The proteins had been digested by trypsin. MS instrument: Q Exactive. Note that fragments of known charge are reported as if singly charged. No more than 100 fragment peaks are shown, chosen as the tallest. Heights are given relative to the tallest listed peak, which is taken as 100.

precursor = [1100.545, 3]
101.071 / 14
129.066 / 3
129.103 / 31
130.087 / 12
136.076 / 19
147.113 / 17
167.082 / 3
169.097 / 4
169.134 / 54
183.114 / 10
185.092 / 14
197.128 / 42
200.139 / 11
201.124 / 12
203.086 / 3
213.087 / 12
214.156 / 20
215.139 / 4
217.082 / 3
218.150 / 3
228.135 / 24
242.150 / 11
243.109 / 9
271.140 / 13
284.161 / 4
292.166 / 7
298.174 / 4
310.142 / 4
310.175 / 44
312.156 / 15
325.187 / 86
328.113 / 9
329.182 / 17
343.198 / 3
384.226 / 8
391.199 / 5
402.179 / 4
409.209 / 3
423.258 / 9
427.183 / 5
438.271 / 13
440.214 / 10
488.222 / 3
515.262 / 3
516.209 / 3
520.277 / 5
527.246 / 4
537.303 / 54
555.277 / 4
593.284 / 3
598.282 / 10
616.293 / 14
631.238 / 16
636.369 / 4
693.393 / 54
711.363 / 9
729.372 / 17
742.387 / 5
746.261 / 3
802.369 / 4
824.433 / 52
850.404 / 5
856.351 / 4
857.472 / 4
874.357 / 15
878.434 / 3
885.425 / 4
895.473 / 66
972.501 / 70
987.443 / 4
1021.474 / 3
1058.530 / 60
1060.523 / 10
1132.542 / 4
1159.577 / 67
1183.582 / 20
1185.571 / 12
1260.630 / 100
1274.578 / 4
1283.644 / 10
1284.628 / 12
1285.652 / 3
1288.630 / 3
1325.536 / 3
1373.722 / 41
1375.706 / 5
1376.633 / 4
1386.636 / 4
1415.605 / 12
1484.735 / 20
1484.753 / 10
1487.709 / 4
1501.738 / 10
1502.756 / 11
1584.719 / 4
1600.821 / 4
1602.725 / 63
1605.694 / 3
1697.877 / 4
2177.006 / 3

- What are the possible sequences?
  GAVTSEALKDPDVCTDPVQLTTYAMGVNIYK
Reliability: high, 99%

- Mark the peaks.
  y1+ 147.11 | y2+ 310.18 | y3+ 423.26 | y4+ 537.30 | y5+ 636.37 | y6+ 693.39 | y7+ 824.43 | y8+ 895.47 | y9+ 1058.53 | y10+ 1159.58 | y11+ 1260.63 | y12+ 1373.72 | y14+ 1600.82 | y15+ 1697.88 | b2+ 129.07 | b3+ 228.14 | b4+ 329.18 | b7+ 616.29 | b8+ 729.37 | b9+ 857.47 | b10+ 972.50 | b13+ 1283.64 | b14+ 1386.64 | b15+ 1487.71 | b16+ 1602.73 | b17++ 850.40 | y1-H2O+ 129.10 | y1-NH3+ 130.09 | y2-H2O+ 292.17 | y4-NH3+ 520.28 | y8-NH3+ 878.43 | y13-NH3+ 1484.75 | y13-H2O++ 742.39 | b6-H2O+ 527.25 | b7-H2O+ 598.28 | b8-H2O+ 711.36 | b16-H2O+ 1584.72 | a2+ 101.07 | a3+ 200.14 | int PV-CO 169.13 | int VT-H2O 183.11 | int DP-CO 185.09 | int PV 197.13 | int VT 201.12 | int VC 203.09 | int DP 213.09 | int QL-CO 214.16 | int LT 215.14 | int SE 217.08 | int QL 242.15 | int GVN 271.14 | int PDV 312.16 | int PVQ 325.19 | int DPD 328.11 | int QLT 343.20 | int GVNI 384.23 | int NIY 391.20 | int MGVN 402.18 | int DPDV 427.18 | int PVQL 438.27 | int DPVQ 440.21 | int PDVCT 516.21 | int PDVCTD 631.24 | imm(Y) 136.08